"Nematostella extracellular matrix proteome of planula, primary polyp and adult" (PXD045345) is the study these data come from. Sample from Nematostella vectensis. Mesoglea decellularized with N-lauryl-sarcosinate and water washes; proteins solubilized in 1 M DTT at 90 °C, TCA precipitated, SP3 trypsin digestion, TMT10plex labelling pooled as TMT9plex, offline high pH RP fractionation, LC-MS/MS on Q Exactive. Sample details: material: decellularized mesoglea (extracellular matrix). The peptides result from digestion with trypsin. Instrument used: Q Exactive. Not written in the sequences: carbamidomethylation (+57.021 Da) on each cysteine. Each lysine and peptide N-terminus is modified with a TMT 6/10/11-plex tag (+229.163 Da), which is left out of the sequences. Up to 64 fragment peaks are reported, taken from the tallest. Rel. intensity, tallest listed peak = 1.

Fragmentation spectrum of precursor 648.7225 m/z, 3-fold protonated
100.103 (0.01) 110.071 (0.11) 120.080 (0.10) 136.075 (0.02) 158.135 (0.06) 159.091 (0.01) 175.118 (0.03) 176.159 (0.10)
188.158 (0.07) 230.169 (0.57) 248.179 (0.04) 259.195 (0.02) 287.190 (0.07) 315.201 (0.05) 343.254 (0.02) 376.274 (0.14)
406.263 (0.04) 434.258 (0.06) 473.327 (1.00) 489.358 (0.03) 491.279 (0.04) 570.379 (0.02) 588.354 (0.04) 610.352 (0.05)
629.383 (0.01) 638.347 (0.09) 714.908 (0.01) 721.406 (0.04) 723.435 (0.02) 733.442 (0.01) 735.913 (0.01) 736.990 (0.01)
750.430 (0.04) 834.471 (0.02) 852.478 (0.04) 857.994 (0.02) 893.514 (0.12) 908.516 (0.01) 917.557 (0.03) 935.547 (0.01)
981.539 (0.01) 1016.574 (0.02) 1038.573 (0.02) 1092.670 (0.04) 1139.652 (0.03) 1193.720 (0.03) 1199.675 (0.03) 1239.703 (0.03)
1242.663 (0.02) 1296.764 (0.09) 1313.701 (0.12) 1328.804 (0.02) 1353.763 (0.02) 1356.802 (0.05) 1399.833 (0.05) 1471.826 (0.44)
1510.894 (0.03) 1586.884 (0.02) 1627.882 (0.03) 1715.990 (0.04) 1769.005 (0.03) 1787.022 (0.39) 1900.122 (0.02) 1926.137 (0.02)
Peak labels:
376.274	y1
473.327	y2
588.354	y3
1092.670	y5
1193.720	y6
1510.894	y9
287.190	b1
434.258	b2
491.279	b3
638.347	b4
852.478	b6
1356.802	b8
1471.826	b9
834.471	b6-H2O
981.539	b7-H2O
259.195	a1
406.263	a2
610.352	a4
1328.804	a8
721.406	int TFKD
120.080	F immonium
230.169	cleaved tag
Top hit: GFGFLTFKDPK 99%
Precursor error: -1.7 ppm
Taxon: Nematostella vectensis
Measured neutral mass: 1943.146 Da
Order not shown by the fragments: F7-K8